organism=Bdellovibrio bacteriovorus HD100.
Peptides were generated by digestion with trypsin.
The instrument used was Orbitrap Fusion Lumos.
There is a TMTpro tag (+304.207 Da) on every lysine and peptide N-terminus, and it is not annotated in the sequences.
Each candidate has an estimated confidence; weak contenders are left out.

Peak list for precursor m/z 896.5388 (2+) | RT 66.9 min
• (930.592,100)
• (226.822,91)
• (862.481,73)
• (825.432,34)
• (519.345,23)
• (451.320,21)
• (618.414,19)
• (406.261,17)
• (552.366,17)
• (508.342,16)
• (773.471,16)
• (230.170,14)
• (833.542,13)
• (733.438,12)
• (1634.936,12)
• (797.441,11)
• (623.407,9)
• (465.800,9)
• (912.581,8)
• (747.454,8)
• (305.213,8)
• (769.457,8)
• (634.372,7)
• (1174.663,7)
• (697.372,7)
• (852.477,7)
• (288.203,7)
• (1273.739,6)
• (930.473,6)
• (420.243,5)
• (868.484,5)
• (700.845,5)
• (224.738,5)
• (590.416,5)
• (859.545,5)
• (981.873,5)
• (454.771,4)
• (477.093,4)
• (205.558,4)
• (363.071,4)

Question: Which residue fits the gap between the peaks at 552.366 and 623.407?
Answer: With a residue mass of 71.037, alanine (A) matches the gap of 71.041.

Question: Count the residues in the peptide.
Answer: The peptide is 11 residues long.

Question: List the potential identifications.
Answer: TLVEDPPLATK, 0.99

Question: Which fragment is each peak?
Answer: y1 = 451.32, y2 = 552.37, y3 = 623.41, y5 = 833.54, y6 = 930.59, y6^2+ = 465.80, y8 = 1174.66, y9 = 1273.74, b1 = 406.26, b2 = 519.35, b3 = 618.41, b4 = 747.45, b5 = 862.48, y6-H2O = 912.58, a3 = 590.42, cleaved tag = 305.21

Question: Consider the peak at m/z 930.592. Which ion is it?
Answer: m/z 930.592 is assigned as y6, that is, the last 6 residues (PPLATK), charge 1+.

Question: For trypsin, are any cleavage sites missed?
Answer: Zero missed sites.